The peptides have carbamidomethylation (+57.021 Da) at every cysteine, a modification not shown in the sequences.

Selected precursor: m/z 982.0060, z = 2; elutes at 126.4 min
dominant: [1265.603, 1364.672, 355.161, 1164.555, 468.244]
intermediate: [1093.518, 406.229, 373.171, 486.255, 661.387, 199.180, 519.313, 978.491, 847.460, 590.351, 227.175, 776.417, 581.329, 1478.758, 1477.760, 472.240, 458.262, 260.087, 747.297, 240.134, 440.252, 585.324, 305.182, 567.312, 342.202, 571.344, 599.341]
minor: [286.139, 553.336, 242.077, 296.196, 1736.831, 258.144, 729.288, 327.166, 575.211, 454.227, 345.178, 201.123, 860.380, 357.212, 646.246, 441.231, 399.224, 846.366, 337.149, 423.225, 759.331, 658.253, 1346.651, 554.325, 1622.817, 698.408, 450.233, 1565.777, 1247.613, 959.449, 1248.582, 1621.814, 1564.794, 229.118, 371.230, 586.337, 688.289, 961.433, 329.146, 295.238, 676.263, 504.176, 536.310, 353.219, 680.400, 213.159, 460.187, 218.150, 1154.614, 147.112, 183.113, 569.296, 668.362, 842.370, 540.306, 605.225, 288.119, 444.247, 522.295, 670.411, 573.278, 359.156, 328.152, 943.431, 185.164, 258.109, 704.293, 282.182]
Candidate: ILDGSIVTADMADAAITSAK, secure
Mods: none
Theoretical neutral mass: 1961.9980 Da
Explained intensity: 69%
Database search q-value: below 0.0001
Source protein: Cell wall surface anchor family protein (Bd2872, Q6MJA9)
Precursor neutral mass: 1961.997 Da
Annotated peaks: y1 at 147.112 | y2 at 218.150 | y3 at 305.182 | y4 at 406.229 | y5 at 519.313 | y6 at 590.351 | y7 at 661.387 | y8 at 776.417 | y10 at 978.491 | y11 at 1093.518 | y12 at 1164.555 | y13 at 1265.603 | y14 at 1364.672 | y15 at 1477.760 | y16 at 1564.794 | y17 at 1621.814 | y18 at 1736.831 | b2 at 227.175 | b3 at 342.202 | b4 at 399.224 | b5 at 486.255 | b6 at 599.341 | b7 at 698.408 | y2-NH3 at 201.123 | y13-NH3 at 1248.582 | y14-H2O at 1346.651 | b5-H2O at 468.244 | b6-H2O at 581.329 | b7-H2O at 680.400 | a2 at 199.180 | a4 at 371.230 | a5 at 458.262 | a6 at 571.344 | a7 at 670.411 | int. IV-CO at 185.164 | int. IV at 213.159 | int. LD at 229.118 | int. GSI-H2O at 240.134 | int. DGS-H2O at 242.077 | int. ADA at 258.109 | int. GSI at 258.144 | int. DGS at 260.087 | int. LDG at 286.139 | int. TAD at 288.119 | int. ADAA at 329.146 | int. GSIV at 357.212 | int. LDGS at 373.171 | y15 isotope at 1478.758 | y17 isotope at 1622.817

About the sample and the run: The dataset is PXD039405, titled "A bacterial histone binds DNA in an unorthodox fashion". The proteins were cleaved with trypsin. How were the ions fragmented? By HCD.